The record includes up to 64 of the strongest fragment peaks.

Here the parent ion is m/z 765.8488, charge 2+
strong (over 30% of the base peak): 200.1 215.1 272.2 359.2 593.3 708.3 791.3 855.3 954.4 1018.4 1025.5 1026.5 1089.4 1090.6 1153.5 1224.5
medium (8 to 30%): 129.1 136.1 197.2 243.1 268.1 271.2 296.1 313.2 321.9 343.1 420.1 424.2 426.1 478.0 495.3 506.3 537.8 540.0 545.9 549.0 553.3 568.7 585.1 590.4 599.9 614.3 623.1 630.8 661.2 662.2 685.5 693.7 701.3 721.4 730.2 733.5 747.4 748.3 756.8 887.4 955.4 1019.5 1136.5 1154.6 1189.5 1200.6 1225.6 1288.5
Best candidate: EIAQAYM[Oxidation]DSFSPR
Conf.: 0.99
Modifications: oxidation on M7 | Chemical formula: C66H99N17O23S | Monoisotopic mass: 1529.6820 Da | Matched intensity: 47% | Bond coverage: 10 of 12 | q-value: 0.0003 | Measured neutral mass: 1529.683 Da
Interpreted peaks:
  136.1 immonium Y
  215.1 a2+
  243.1 b2+
  272.2 y2+
  296.1 b3-H2O+
  359.2 y3+
  424.2 b4-H2O+
  495.3 b5-H2O+
  506.3 y4+
  593.3 y5+
  701.3 y12++
  708.3 y6+
  756.8 precursor-H2O++
  855.3 y7+
  1018.4 y8+
  1019.5 y8+ 13C
  1025.5 b9+
  1026.5 b9+ 13C
  1089.4 y9+
  1090.6 y9+ 13C
  1288.5 y11+

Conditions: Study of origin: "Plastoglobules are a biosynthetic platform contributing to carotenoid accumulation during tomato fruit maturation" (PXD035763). The sample under study is from Solanum lycopersicum. The protein sample was treated with trypsin for digestion. Measurements were performed with Orbitrap Exploris 480 as the instrument. Fragment m/z values are accurate only to about 0.5.